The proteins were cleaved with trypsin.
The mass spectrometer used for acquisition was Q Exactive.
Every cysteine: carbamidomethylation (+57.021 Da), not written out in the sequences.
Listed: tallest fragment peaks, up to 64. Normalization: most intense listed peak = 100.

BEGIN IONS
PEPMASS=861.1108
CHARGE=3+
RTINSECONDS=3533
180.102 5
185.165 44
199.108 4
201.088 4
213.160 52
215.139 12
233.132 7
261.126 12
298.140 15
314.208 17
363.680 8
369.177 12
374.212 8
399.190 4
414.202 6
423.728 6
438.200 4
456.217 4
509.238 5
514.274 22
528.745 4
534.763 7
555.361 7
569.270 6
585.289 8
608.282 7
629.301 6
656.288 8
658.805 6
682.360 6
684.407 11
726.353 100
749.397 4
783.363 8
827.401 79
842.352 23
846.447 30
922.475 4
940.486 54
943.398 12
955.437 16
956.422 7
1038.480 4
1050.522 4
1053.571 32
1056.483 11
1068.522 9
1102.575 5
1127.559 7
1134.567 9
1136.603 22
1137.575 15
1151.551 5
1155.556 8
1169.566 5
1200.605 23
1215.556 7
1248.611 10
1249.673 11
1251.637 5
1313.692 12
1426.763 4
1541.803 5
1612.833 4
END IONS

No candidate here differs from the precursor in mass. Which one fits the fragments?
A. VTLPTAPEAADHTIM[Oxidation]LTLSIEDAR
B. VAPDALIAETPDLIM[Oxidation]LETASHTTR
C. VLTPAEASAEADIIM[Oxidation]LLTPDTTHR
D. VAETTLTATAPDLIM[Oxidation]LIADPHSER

C (VLTPAEASAEADIIM[Oxidation]LLTPDTTHR).

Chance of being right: 99%
Peak annotations: 514.274 -> y4, 629.301 -> y5, 726.353 -> y6, 363.680 -> y6^2, 827.401 -> y7, 414.202 -> y7^2, 940.486 -> y8, 1053.571 -> y9, 1200.605 -> y10, 1313.692 -> y11, 1426.763 -> y12, 1541.803 -> y13, 1612.833 -> y14, 1050.522 -> y19^2, 1134.567 -> y21^2, 213.160 -> b2, 314.208 -> b3, 1155.556 -> b12, 922.475 -> y8-H2O, 1136.603 -> y10-CH4SO, 185.165 -> a2, 1127.559 -> a12, 199.108 -> internal TP, 201.088 -> internal AE, 215.139 -> internal LT, 233.132 -> internal IM[Oxidation]-CO, 261.126 -> internal IM[Oxidation], 298.140 -> internal PAE, 369.177 -> internal PAEA, 374.212 -> internal IIM[Oxidation], 399.190 -> internal TPAE